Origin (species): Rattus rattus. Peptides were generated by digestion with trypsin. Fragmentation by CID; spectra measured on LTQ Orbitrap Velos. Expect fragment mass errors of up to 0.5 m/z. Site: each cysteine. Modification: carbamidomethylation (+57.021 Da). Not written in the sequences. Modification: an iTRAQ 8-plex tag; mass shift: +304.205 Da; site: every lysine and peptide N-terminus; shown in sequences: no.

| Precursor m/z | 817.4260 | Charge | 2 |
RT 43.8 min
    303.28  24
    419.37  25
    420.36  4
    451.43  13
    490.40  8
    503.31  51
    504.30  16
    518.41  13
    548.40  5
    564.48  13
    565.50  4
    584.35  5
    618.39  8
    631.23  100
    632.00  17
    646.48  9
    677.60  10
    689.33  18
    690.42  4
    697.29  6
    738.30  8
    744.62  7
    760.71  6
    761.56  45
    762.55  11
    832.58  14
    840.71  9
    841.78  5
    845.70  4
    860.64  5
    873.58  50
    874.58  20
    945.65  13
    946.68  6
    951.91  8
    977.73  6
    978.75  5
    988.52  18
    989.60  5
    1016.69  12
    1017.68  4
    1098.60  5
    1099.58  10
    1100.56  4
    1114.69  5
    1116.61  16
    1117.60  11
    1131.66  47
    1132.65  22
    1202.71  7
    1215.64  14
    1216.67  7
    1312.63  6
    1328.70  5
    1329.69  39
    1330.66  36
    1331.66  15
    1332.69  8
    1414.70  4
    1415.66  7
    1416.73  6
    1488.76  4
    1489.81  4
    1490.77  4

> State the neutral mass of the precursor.
Computed: 1632.837 Da. Method: (m/z − 1.00728) × 2.

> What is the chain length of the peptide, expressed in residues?
Its length is 12 residues.

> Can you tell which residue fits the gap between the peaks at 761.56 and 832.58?
The separation is 71.02, consistent with alanine (A) at residue mass 71.04.

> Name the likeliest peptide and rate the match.
NVQDAIADAEQR
How sure: 0.99
Alternatives: nothing close

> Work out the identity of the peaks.
* 303.28 = y2
* 503.31 = y4
* 618.39 = y5
* 689.33 = y6
* 873.58 = y8
* 988.52 = y9
* 1116.61 = y10
* 1215.64 = y11
* 419.37 = b1
* 518.41 = b2
* 646.48 = b3
* 761.56 = b4
* 832.58 = b5
* 945.65 = b6
* 1016.69 = b7
* 1131.66 = b8
* 1202.71 = b9
* 1098.60 = y10-18
* 1099.58 = y10-17
* 1114.69 = b8-17
* 490.40 = a2
* 420.36 = b1 13C
* 504.30 = y4 13C
* 690.42 = y6 13C
* 762.55 = b4 13C
* 874.58 = y8 13C
* 946.68 = b6 13C
* 989.60 = y9 13C
* 1017.68 = b7 13C
* 1100.56 = y10-17 13C
* 1117.60 = y10 13C
* 1132.65 = b8 13C
* 1216.67 = y11 13C

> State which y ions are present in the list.
y2, y4, y5, y6, y8, y9, y10 and y11.